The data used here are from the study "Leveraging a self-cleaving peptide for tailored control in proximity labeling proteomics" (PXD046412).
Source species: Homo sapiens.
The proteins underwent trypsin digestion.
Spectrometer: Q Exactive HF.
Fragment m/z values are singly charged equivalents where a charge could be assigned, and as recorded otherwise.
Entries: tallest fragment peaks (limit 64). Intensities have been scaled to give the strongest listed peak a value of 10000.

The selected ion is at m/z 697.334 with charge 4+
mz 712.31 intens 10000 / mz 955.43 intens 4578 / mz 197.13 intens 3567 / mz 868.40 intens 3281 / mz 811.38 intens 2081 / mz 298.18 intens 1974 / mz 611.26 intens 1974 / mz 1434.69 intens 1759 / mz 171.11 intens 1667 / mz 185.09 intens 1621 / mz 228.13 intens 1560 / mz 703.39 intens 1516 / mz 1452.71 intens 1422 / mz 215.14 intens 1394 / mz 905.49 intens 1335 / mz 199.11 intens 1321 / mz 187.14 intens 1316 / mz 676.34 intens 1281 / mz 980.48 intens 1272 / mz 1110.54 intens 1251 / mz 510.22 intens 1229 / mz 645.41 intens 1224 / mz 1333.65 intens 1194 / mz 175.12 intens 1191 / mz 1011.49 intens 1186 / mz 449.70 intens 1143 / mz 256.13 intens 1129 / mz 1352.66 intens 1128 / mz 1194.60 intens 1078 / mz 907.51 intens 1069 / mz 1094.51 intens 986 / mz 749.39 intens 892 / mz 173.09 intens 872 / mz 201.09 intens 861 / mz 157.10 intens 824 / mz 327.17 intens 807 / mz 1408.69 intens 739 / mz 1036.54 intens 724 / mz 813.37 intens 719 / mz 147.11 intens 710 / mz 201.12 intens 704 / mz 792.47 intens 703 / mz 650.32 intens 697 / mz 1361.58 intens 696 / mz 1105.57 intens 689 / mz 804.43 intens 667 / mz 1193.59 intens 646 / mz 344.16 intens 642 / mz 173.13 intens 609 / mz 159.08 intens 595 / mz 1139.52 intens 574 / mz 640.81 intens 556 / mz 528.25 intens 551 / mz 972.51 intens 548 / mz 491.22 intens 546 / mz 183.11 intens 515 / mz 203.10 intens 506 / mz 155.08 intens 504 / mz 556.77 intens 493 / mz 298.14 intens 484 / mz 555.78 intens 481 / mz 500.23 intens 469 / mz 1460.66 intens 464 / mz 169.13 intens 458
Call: LTTPTYGDLNHLVSATM[+15.9949]SGVTTC[+119.0041]LR (tentative)
Identified fragments:
mz 712.31 intens 10000 (y5) / mz 955.43 intens 4578 (y8) / mz 197.13 intens 3567 (b2-H2O) / mz 868.40 intens 3281 (y7) / mz 811.38 intens 2081 (y6) / mz 298.18 intens 1974 (b3-H2O) / mz 611.26 intens 1974 (y4) / mz 1434.69 intens 1759 (?) / mz 171.11 intens 1667 (internal TP-CO) / mz 185.09 intens 1621 (internal TT-H2O) / mz 228.13 intens 1560 (internal LN) / mz 703.39 intens 1516 (?) / mz 1452.71 intens 1422 (?) / mz 215.14 intens 1394 (b2) / mz 905.49 intens 1335 (?) / mz 199.11 intens 1321 (internal TP) / mz 187.14 intens 1316 (a2) / mz 676.34 intens 1281 (?) / mz 980.48 intens 1272 (?) / mz 1110.54 intens 1251 (?) / mz 510.22 intens 1229 (y3) / mz 645.41 intens 1224 (?) / mz 1333.65 intens 1194 (?) / mz 175.12 intens 1191 (y1) / mz 1011.49 intens 1186 (?) / mz 449.70 intens 1143 (?) / mz 256.13 intens 1129 (?) / mz 1352.66 intens 1128 (?) / mz 1194.60 intens 1078 (?) / mz 907.51 intens 1069 (?) / mz 1094.51 intens 986 (?) / mz 749.39 intens 892 (?) / mz 173.09 intens 872 (internal AT) / mz 201.09 intens 861 (?) / mz 157.10 intens 824 (internal GV) / mz 327.17 intens 807 (?) / mz 1408.69 intens 739 (b13-NH3) / mz 1036.54 intens 724 (?) / mz 813.37 intens 719 (?) / mz 147.11 intens 710 (?) / mz 201.12 intens 704 (internal VT) / mz 792.47 intens 703 (?) / mz 650.32 intens 697 (?) / mz 1361.58 intens 696 (y12) / mz 1105.57 intens 689 (?) / mz 804.43 intens 667 (?) / mz 1193.59 intens 646 (?) / mz 344.16 intens 642 (?) / mz 173.13 intens 609 (internal VT-CO) / mz 159.08 intens 595 (internal SA) / mz 1139.52 intens 574 (y10-CH4SO) / mz 640.81 intens 556 (?) / mz 528.25 intens 551 (?) / mz 972.51 intens 548 (?) / mz 491.22 intens 546 (?) / mz 183.11 intens 515 (internal VT-H2O) / mz 203.10 intens 506 (internal TT) / mz 155.08 intens 504 (internal AT-H2O) / mz 556.77 intens 493 (?) / mz 298.14 intens 484 (?) / mz 555.78 intens 481 (?) / mz 500.23 intens 469 (?) / mz 1460.66 intens 464 (y13) / mz 169.13 intens 458 (?)